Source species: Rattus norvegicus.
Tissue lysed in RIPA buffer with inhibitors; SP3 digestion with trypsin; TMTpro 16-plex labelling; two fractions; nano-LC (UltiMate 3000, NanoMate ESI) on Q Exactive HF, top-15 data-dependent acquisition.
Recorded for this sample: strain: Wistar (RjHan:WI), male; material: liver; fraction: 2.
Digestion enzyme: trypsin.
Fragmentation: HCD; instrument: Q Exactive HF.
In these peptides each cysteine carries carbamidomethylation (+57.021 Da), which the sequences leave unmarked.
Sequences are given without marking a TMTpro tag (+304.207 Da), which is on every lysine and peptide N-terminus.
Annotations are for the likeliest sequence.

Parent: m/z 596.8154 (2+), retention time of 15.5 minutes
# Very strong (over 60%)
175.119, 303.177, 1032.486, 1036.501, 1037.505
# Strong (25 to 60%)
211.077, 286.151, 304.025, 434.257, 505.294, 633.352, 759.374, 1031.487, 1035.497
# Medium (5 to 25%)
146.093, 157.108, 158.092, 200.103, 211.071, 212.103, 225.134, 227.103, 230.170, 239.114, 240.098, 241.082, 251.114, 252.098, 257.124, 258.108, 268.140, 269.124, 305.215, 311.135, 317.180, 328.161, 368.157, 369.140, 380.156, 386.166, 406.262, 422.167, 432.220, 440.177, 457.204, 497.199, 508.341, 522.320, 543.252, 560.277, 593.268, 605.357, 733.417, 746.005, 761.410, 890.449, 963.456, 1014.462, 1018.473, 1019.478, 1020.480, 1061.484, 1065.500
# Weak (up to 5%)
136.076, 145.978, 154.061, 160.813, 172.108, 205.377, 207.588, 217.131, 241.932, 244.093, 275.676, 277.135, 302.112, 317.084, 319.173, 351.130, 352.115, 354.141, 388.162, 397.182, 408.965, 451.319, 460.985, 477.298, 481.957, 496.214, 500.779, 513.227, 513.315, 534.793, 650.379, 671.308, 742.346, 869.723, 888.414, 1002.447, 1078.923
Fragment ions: [(175.12, "y1 +R"), (303.18, "y2 +Q"), (432.22, "y3 +E"), (560.28, "y4 +Q"), (759.37, "y6 +AQ"), (434.26, "b1 +E"), (505.29, "b2 +A"), (633.35, "b3 +Q"), (761.41, "b4 +Q"), (890.45, "b5 +E"), (157.11, "y1-H2O"), (158.09, "y1-NH3"), (286.15, "y2-NH3"), (543.25, "y4-NH3"), (671.31, "y5-NH3"), (742.35, "y6-NH3"), (406.26, "a1"), (477.30, "a2"), (605.36, "a3"), (733.42, "a4"), (328.16, "internal AQQ"), (368.16, "internal QQE-H2O"), (386.17, "internal QQE"), (457.20, "internal AQQE"), (305.22, "cleaved tag")]
First choice: EAQQEQR
Confidence in the match: confident, 99%
PTMs: only the fixed ones; Mass error: -0.5 ppm; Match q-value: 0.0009; Source protein: Complex I assembly factor TIMMDC1, mitochondrial (Timmdc1, Q6AY94); Location: 226-232; Taxon: Rattus norvegicus; Stretches of unproven order: none